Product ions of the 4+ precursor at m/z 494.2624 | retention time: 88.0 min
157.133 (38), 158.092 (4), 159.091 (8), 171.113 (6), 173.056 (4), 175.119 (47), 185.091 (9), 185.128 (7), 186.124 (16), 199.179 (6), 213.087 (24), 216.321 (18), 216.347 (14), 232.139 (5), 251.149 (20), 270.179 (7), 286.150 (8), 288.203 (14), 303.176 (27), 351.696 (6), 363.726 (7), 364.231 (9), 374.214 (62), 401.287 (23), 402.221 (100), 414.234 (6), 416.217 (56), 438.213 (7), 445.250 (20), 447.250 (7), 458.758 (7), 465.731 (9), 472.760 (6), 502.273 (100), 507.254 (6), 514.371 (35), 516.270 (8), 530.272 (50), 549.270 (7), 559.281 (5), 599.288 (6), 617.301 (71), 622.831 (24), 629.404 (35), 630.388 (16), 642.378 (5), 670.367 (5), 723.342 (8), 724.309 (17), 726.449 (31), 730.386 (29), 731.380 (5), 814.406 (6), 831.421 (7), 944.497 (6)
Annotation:
175.119 → y(1) +R
288.203 → y(2) +L
401.287 → y(3) +L
629.404 → y(5) +EV
173.056 → b(2) +GD
158.092 → y(1)-NH3
Possible peptides:
- GDFIHDLSLEAFEVLLR, probability 0.90
Modified residues: none; Elemental formula: C91H140N22O27; Theoretical neutral mass: 1973.0258 Da; Error: -2.7 ppm; Backbone bonds with an ion: 5 of 16; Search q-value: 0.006; From protein: Diadenylate cyclase (cdaA, A0AAX1K476); Taxon: Streptococcus mutans; Neutral mass: 1973.020 Da

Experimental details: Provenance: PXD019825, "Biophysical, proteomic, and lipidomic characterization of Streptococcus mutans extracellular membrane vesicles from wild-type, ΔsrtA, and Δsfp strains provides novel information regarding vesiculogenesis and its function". In terms of species, the sample is from Streptococcus mutans serotype C. Streptococcus mutans wild type and deletion mutants of sortase A and the 4'-phosphopantetheinyl transferase Sfp were compared. These runs are the proteomes of cytoplasmic membrane preparations from each strain. The design tests how the gene deletions change the membrane proteome. Sample details: material: cytoplasmic membrane; medium: Terleckyj defined medium; genotype: sfp deletion. The proteins underwent trypsin digestion. Mass spectrometer used: Q Exactive HF.